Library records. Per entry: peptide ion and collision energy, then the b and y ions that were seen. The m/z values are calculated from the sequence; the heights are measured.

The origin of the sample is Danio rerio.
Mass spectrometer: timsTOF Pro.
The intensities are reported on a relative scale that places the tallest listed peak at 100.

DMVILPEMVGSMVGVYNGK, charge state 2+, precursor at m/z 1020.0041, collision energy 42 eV
247.075 26 b2
318.177 23 y3
346.143 98 b3
459.227 100 b4
481.241 59 y4
572.311 62 b5
580.309 15 y5
637.330 17 y6
669.364 27 b6
736.399 15 y7
867.439 6 y8
929.447 14 b8
954.471 20 y9
1011.493 20 y10
1028.516 7 b9
1110.561 11 y11
1467.697 11 y14

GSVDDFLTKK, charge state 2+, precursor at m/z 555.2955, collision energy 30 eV
244.129 16 b3
275.208 23 y2
359.156 26 b4
376.255 55 y3
474.183 5 b5
489.340 34 y4
621.251 6 b6
636.408 41 y5
751.435 25 y6
835.383 15 b8
866.462 100 y7
963.478 13 b9
965.530 12 y8

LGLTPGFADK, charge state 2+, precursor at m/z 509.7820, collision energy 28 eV
262.140 12 y2
284.197 17 b3
333.177 14 y3
385.245 14 b4
480.245 8 y4
537.267 34 y5
634.320 100 y6
735.367 51 y7
848.451 7 y8
872.451 15 b9
905.473 22 y9

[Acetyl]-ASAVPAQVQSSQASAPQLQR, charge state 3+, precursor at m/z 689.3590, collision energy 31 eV
272.124 100 b3
303.178 23 y2
321.190 21 y5^2+
371.193 66 b4
416.262 7 y3
435.743 37 y8^2+
468.245 24 b5
499.773 27 y9^2+
544.320 32 y4
586.805 21 y11^2+
641.373 40 y5
667.341 22 b7
712.410 45 y6
764.397 41 y14^2+
766.409 5 b8
799.442 45 y7
848.442 77 y16^2+
870.479 34 y8
897.977 24 y17^2+
998.538 12 y9
1085.570 6 y10
1172.602 12 y11
1300.660 5 y12
1598.824 13 y15

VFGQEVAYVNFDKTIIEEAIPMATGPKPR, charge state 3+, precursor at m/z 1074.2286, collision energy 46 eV
247.144 7 b2
272.172 4 y2
277.674 5 y5^2+
304.166 7 b3
328.198 1 y6^2+
363.716 3 y7^2+
400.267 3 y3
429.237 3 y8^2+
432.224 6 b4
477.763 23 y9^2+
497.319 5 y4
534.305 6 y10^2+
554.341 7 y5
561.267 7 b5
569.824 4 y11^2+
634.345 1 y12^2+
655.389 1 y6
660.335 4 b6
698.866 3 y13^2+
726.426 3 y7
731.372 3 b7
749.372 2 b13^2+
755.408 4 y14^2+
799.896 6 b14^2+
811.950 1 y15^2+
856.438 5 b15^2+
857.466 13 y8
862.474 1 y16^2+
894.436 7 b8
912.980 4 b16^2+
926.522 5 y17^2+
954.519 100 y9
977.501 6 b17^2+
984.035 4 y18^2+
993.504 8 b9
1042.023 2 b18^2+
1057.569 2 y19^2+
1067.603 8 y10
1077.541 5 b19^2+
1107.547 1 b10
1114.591 4 y20^2+
1134.083 3 b20^2+
1138.640 5 y11
1164.125 6 y21^2+
1182.610 1 b21^2+
1245.657 4 y22^2+
1254.615 1 b11
1267.683 2 y12
1281.175 2 y23^2+
1330.709 1 y24^2+
1395.231 1 y25^2+
1396.725 2 y13
1459.260 1 y26^2+
1487.771 2 y27^2+
1497.737 1 b13
1509.809 1 y14
1523.783 1 b28^2+
1598.785 2 b14

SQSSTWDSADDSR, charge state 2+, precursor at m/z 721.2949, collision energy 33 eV
216.098 66 b2
262.151 42 y2
303.130 29 b3
377.178 11 y3
390.162 11 b4
491.210 70 b5
492.205 57 y4
563.242 79 y5
650.274 33 y6
677.289 47 b6
765.301 100 y7
792.316 10 b7
879.348 14 b8
951.380 96 y8
1052.428 42 y9
1139.460 10 y10
1226.492 77 y11

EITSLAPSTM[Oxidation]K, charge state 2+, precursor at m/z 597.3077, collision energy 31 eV
243.134 33 b2
294.148 52 y2
344.182 18 b3
395.196 50 y3
431.214 21 b4
482.228 75 y4
544.298 52 b5
579.281 57 y5
615.335 23 b6
650.318 100 y6
763.402 39 y7
850.434 8 y8
951.482 47 y9

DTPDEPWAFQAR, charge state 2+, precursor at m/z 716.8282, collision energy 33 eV
217.082 53 b2
246.156 54 y2
314.135 16 b3
374.215 57 y3
429.162 57 b4
521.283 100 y4
558.204 30 b5
592.320 71 y5
778.399 57 y6
875.452 77 y7
1004.495 60 y8
1119.522 14 y9
1216.575 31 y10